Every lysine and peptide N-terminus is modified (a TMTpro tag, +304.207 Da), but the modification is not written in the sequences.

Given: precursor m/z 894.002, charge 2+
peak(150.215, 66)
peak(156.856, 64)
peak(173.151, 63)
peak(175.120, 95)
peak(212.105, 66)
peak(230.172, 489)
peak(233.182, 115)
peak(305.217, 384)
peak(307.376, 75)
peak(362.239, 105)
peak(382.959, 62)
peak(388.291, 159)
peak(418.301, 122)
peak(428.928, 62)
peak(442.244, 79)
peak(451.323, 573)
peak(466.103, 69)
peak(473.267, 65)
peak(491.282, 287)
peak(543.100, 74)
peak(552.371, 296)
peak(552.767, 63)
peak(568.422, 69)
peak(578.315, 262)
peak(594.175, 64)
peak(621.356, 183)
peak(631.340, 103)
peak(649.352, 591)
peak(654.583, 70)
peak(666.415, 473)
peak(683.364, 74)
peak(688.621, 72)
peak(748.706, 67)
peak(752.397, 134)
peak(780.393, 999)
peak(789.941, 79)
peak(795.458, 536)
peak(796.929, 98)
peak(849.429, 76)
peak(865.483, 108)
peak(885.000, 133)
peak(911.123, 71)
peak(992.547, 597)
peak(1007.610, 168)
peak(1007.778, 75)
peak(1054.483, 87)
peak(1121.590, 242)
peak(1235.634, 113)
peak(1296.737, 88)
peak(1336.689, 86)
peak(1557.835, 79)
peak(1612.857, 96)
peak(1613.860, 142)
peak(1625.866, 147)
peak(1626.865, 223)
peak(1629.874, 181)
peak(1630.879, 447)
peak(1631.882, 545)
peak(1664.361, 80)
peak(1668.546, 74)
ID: GESAMLVENTK
Reliability: 99%
Explained intensity: 57% | Bond coverage: 9 of 10 | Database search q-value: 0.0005 | Protein match: Reticulon-4 (Rtn4, Q99P72) | Precursor neutral mass: 1785.989 Da
Identified fragments: 780.393: b5, 992.547: b7, 649.352: b4, 451.323: y1, 795.458: y4, 666.415: y3, 305.217: tag ion, 552.371: y2, 491.282: b2, 578.315: b3, 1121.590: b8, 621.356: a4, 1007.610: y6, 752.397: a5, 885.000: parent-H2O++, 1235.634: b9, 362.239: b1, 631.340: b4-H2O, 1336.689: b10, 473.267: b2-H2O

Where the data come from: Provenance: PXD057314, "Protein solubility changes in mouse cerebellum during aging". The specimen is from Mus musculus. Sample details: run type: fraction series; material: cerebellum; fraction: 64. The protease here was trypsin. For these measurements the instrument was Orbitrap Exploris 480 and fragmentation was done by HCD.